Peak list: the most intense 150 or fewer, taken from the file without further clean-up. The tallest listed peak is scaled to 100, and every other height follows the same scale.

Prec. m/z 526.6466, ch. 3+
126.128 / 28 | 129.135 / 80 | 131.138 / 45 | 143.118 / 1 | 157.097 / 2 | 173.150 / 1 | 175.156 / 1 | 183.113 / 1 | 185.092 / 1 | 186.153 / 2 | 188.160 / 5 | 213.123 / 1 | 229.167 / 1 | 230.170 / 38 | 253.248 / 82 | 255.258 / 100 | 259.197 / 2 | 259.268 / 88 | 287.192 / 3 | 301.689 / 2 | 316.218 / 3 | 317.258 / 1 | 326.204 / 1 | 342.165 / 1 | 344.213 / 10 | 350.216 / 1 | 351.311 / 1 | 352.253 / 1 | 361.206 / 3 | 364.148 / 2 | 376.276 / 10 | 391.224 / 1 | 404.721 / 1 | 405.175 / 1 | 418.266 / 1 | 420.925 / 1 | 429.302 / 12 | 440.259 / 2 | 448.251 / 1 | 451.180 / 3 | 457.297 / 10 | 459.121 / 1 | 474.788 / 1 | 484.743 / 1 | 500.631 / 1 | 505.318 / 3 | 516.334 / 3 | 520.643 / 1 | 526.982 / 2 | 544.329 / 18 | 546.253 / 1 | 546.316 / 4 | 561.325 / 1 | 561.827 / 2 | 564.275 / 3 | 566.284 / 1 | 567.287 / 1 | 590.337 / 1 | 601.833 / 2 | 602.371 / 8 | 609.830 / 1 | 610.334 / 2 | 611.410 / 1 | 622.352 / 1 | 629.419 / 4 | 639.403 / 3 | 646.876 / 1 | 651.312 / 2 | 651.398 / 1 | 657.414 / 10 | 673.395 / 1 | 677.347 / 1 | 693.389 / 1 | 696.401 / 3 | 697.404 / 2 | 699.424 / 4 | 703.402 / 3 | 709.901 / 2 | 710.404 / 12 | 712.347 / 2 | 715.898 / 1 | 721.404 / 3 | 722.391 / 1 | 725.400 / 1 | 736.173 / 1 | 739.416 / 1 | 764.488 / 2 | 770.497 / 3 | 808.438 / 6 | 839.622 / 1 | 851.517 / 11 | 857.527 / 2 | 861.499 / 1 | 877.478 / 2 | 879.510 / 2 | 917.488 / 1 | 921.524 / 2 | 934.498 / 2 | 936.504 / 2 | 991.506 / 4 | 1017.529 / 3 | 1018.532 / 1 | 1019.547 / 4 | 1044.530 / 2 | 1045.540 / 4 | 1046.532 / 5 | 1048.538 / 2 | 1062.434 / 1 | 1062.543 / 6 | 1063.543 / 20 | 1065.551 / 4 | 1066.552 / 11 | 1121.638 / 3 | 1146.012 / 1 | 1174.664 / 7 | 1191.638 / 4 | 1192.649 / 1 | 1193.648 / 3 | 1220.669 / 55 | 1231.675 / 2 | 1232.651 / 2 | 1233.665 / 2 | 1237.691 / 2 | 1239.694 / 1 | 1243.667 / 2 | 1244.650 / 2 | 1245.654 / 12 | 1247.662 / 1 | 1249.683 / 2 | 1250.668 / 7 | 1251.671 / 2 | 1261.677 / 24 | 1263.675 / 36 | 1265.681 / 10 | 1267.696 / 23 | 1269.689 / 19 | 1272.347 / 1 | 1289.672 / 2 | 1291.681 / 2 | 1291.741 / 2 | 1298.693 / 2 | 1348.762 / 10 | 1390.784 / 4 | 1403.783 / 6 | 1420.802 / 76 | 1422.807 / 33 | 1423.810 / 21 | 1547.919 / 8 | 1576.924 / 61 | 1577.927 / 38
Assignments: no ion series assigned
Best hit: no reliable match
Neutral mass: 1576.918 Da

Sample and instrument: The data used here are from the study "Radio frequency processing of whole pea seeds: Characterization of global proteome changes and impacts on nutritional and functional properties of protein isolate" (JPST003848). Material from Lathyrus oleraceus subsp. oleraceus was analysed. Conditions of this sample: material: seed protein isolate. Protease used: trypsin. MS used: Q Exactive.